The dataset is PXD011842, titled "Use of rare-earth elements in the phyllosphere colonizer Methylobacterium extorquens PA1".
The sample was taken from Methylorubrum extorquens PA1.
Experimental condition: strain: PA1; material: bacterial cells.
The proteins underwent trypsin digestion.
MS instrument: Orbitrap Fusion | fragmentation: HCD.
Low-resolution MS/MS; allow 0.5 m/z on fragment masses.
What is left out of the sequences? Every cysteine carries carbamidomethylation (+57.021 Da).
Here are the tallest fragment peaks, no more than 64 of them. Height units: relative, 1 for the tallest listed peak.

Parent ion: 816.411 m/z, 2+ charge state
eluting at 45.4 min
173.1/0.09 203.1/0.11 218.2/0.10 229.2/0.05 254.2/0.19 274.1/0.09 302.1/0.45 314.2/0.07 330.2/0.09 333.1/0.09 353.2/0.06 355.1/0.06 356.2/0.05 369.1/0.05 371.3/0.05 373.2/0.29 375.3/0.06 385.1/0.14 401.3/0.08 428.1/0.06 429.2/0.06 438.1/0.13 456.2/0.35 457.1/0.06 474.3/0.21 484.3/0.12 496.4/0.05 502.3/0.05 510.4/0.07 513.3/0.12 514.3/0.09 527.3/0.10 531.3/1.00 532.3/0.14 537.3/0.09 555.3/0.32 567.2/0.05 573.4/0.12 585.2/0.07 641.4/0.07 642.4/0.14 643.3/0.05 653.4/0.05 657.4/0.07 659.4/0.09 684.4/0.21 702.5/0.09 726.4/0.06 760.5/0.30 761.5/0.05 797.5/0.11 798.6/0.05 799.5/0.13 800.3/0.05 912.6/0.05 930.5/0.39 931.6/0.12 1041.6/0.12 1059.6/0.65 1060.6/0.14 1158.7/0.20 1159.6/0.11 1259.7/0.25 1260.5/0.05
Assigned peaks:
| m/z | ion |
|---|---|
| 531.3 | y5 |
| 1059.6 | y10 |
| 302.1 | b3 |
| 930.5 | y9 |
| 456.2 | b5-H2O |
| 555.3 | b6-H2O |
| 760.5 | y7 |
| 373.2 | b4 |
| 1259.7 | y12 |
| 474.3 | b5 |
| 684.4 | b7-H2O |
| 1158.7 | y11 |
| 1060.6 | y10 13C |
| 642.4 | y6-NH3 |
| 532.3 | y5 13C |
| 799.5 | y8-H2O |
| 573.4 | b6 |
| 931.6 | y9 13C |
| 1041.6 | y10-H2O |
| 513.3 | y5-H2O |
| 797.5 | b8-H2O |
| 1159.6 | y11 13C |
| 203.1 | b2 |
| 218.2 | y2 |
| 702.5 | b7 |
| 274.1 | a3 |
| 659.4 | y6 |
| 333.1 | y3 |
| 641.4 | y6-H2O |
| 457.1 | b5-H2O 13C |
| 355.1 | b4-H2O |
| 912.6 | y9-H2O |
| 798.6 | b8-H2O 13C |
| 1260.5 | y12 13C |
| 643.3 | y6-NH3 13C |
| 761.5 | y7 13C |
Plausible peptides:
- SDVATVELGTQPTDAK (very high)
PTMs: none
Chemical formula: C68H114N18O28
Explained intensity: 76%
Precursor neutral mass: 1630.807 Da